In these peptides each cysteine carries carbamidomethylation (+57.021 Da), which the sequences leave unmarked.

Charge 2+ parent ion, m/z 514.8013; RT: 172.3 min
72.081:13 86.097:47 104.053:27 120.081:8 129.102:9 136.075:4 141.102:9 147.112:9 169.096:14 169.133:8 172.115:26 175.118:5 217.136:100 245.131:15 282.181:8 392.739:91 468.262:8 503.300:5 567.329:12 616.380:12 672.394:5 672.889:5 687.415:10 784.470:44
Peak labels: {"Imm-V": 72.08, "Imm-L/I": 86.10, "Imm-M": 104.05, "y1-H2O": 129.10, "int. PA-CO": 141.10, "y1": 147.11, "int. PA": 169.10, "a2": 217.14, "b2": 245.13, "int. LPA": 282.18, "y7(2+)": 392.74, "int. PALW": 468.26, "y4": 503.30, "int. PALWV": 567.33, "y5": 616.38, "y6": 687.42, "y7": 784.47}
Proposed sequence: MLPALWVAK (99%)
Modified residues: none; Formula: C50H81N11O10S; Theoretical neutral mass: 1027.5889 Da; Error: -0.8 ppm; Intensity explained: 88%; Bond coverage: 5 of 8; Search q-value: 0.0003; Taxon: Pseudomonas putida; Residues the ladder does not order: M1-L2, W6-A8

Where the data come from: The sample was prepared from Pseudomonas putida KT2440. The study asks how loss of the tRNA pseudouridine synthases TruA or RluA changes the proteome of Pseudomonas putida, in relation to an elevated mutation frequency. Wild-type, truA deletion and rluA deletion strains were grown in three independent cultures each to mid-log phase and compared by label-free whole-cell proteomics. The sample: strain: PaW85 (KT2440 isogenic); material: whole cells; genotype: truA deletion; medium: M9 glucose + casamino acids; time: mid-log phase. Digestion of the proteins employed trypsin. Mass spectrometer used: LTQ Orbitrap XL.